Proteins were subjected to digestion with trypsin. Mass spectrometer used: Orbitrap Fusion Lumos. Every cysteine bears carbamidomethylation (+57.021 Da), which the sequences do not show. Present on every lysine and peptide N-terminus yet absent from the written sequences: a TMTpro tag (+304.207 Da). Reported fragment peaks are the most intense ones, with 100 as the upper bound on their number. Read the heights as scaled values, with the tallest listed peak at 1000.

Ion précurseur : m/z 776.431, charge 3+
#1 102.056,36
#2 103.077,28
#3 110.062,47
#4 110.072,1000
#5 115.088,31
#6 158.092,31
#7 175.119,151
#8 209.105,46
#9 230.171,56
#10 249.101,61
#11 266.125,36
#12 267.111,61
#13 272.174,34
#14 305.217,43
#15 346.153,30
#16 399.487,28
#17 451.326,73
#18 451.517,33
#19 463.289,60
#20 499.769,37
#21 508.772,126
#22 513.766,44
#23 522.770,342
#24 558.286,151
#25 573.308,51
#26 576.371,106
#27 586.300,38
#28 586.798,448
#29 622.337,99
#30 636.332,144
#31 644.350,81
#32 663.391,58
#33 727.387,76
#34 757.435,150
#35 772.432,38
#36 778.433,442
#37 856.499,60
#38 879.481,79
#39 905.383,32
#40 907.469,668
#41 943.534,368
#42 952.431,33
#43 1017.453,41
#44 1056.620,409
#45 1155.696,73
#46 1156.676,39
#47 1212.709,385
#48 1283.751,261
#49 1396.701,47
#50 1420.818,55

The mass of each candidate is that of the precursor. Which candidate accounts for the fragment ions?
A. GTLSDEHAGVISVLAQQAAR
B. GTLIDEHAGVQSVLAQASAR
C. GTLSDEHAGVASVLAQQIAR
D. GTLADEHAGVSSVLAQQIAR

Answer A: GTLSDEHAGVISVLAQQAAR. In terms of matched b and y ions, the counts are 20 for A, 3 for B, 15 for C and 3 for D.

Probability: 0.99
Peak annotations: 110.07: Imm-H, 907.47: b6, 586.80: b9^2, 778.43: b5, 1056.62: y10, 1212.71: y12, 943.53: y9, 522.77: b7^2, 1283.75: y13, 558.29: b8^2, 175.12: y1, 757.44: y7, 636.33: b10^2, 576.37: b3, 622.34: y18^3, 644.35: y6, 879.48: a6, 727.39: b12-H2O^2, 1155.70: y11, 267.11: int. EH, 249.10: int. EH-H2O, 856.50: y8, 463.29: b2, 663.39: b4, 1420.82: y14, 573.31: y5, 209.11: int. HA, 513.77: b7-H2O^2, 305.22: tag ion, 266.13: int. HAG, 102.06: Imm-E, 158.09: y1-NH3